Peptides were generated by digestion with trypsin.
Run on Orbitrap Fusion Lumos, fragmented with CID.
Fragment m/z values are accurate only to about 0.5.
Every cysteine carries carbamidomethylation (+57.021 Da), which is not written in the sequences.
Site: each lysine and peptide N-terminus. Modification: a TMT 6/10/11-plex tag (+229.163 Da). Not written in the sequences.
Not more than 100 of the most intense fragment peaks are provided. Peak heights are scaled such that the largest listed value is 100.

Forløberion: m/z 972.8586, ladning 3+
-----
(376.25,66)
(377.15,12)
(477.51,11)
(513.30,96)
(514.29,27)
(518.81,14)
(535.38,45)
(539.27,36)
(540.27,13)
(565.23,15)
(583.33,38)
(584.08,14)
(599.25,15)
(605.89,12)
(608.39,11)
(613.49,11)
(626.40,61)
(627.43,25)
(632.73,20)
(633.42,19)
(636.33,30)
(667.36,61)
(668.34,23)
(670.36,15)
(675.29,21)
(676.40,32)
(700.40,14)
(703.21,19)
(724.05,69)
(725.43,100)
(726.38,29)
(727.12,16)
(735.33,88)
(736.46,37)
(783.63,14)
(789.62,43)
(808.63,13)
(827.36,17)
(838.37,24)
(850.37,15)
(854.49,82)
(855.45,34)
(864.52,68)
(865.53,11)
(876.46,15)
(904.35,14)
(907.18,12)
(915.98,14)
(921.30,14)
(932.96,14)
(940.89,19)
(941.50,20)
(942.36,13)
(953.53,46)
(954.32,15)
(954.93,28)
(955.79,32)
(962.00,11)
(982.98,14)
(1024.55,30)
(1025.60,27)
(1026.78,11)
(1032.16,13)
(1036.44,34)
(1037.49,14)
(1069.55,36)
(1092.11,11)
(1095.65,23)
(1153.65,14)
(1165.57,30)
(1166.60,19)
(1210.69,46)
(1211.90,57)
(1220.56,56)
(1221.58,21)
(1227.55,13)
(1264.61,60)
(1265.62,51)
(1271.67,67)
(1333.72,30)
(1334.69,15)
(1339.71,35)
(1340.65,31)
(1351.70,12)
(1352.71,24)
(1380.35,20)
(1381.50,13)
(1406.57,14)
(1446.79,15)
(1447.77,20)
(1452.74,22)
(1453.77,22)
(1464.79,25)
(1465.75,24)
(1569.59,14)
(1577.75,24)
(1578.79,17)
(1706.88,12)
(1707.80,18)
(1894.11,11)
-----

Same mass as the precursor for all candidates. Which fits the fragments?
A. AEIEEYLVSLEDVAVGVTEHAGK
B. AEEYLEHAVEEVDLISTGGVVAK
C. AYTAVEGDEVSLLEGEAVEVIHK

AYTAVEGDEVSLLEGEAVEVIHK, option C. Matched ions (b and y): 4 for A, 4 for B and 33 for C.

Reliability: very strong, 99%
Peak labels: 725.43 is y4, 513.30 is y2, 735.33 is b5, 854.49 is y5, 724.05 is b12-H2O(2+), 864.52 is b6, 376.25 is y1, 667.36 is b11-H2O(2+), 626.40 is y3, 1264.61 is b10, 1265.62 is b10+i, 1210.69 is y9, 953.53 is y6, 789.62 is b13(2+), 736.46 is b5+i, 1339.71 is y10, 855.45 is y5+i, 1036.44 is b8, 676.40 is b11(2+), 1340.65 is y10+i, 1024.55 is y7, 636.33 is b4, 1165.57 is b9, 726.38 is y4+i, 514.29 is y2+i, 627.43 is y3+i, 1464.79 is b12, 1465.75 is b12+i, 1577.75 is b13, 1452.74 is y11, 1453.77 is y11+i, 941.50 is y15(2+), 1166.60 is b9+i, 1578.79 is b13+i, 727.12 is y11(2+), 876.46 is y14(2+), 670.36 is y10(2+), 565.23 is b3, 982.98 is b17(2+), 783.63 is y12(2+), 1037.49 is b8+i, 1153.65 is y8, 1032.16 is b18(2+), 1351.70 is b11, 605.89 is y9(2+), 1706.88 is b14, 377.15 is y1+i, 865.53 is b6+i, 477.51 is y6(2+), 608.39 is y3-H2O